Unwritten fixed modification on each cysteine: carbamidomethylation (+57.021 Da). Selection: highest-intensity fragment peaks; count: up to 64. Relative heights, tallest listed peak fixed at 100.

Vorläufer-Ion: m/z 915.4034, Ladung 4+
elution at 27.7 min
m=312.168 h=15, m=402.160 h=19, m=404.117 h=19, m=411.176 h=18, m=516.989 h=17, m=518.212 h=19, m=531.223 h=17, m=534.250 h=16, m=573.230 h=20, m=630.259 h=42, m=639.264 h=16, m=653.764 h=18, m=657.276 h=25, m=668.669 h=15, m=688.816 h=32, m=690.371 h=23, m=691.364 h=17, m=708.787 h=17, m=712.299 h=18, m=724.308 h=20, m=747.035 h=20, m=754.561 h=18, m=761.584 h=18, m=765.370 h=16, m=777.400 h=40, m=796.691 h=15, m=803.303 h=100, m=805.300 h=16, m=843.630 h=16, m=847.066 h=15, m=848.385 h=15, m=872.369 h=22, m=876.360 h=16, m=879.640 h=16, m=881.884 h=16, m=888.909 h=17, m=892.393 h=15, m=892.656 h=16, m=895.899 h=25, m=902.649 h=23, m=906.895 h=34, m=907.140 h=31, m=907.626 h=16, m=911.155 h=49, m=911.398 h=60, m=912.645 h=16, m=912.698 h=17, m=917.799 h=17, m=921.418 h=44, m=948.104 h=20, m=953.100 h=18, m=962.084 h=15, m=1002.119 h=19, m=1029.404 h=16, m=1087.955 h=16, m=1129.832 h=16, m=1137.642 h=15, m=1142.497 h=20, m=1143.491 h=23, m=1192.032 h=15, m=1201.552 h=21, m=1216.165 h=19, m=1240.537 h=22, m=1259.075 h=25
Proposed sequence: CIHSSAM[Oxidation]PQNYQDSLGHEVIVN[Ammonia-loss]NQCSTNSLQK (speculative); alternatively CIHSSAM[Oxidation]PQNYQDSLGHEVIVNN[Ammonia-loss]QCSTNSLQK (speculative)
Measured neutral mass: 3657.584 Da
Labelled peaks for the leading candidate: 402.160 b7++, 411.176 b3+, 630.259 y11-NH3++, 690.371 y6+, 708.787 b12-NH3++, 724.308 b19+++, 777.400 y7+, 803.303 b7+, 911.155 precursor-NH3++++, 911.398 precursor-NH3++++ isotope, 1142.497 b20++, 1192.032 b21++, 1240.537 b22++, 1259.075 y22++

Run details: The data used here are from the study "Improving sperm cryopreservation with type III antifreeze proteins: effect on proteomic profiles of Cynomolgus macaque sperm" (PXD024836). Enzyme used for proteolysis: trypsin. The spectra were recorded on timsTOF Pro.